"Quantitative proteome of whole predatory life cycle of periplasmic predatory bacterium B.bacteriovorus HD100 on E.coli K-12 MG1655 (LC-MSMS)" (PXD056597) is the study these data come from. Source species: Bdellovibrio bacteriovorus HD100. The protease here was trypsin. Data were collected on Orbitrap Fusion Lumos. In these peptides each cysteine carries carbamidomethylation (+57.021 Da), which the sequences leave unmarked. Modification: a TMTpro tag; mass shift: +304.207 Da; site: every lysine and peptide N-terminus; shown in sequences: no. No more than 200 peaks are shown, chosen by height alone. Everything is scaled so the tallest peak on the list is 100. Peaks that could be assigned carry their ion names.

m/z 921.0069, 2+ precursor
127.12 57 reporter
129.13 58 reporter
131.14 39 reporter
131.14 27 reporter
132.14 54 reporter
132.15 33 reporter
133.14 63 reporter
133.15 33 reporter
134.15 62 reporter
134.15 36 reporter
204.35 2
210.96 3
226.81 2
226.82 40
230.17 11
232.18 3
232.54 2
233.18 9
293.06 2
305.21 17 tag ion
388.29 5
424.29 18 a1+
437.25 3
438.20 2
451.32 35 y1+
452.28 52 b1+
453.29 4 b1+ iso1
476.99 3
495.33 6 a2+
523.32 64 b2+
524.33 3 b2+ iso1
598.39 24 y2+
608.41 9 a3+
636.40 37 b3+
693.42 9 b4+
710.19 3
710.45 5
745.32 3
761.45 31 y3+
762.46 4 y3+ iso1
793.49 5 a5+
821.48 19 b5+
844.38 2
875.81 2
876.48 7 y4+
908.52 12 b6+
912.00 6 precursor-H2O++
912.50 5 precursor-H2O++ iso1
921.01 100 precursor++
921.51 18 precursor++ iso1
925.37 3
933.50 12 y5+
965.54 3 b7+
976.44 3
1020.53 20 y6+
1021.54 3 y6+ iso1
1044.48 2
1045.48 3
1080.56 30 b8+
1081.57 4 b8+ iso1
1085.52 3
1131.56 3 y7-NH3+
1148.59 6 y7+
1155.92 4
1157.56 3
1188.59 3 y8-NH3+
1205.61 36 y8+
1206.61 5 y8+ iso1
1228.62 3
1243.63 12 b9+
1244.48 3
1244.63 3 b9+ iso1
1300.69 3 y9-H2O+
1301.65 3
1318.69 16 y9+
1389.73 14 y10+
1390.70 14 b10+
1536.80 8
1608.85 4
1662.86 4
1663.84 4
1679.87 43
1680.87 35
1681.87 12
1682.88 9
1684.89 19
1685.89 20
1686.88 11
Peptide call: FAIGQSGDYFK
Assignment confidence: confident, 99%
Also possible: none
Formula: C74[13C]14H131N15[15N]4O23
Calculated mass: 1840.0016 Da
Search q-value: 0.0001
From protein: Uncharacterized protein (Bd2587, Q6MK27)
Position in protein: 137-147
Stretches of unproven order: none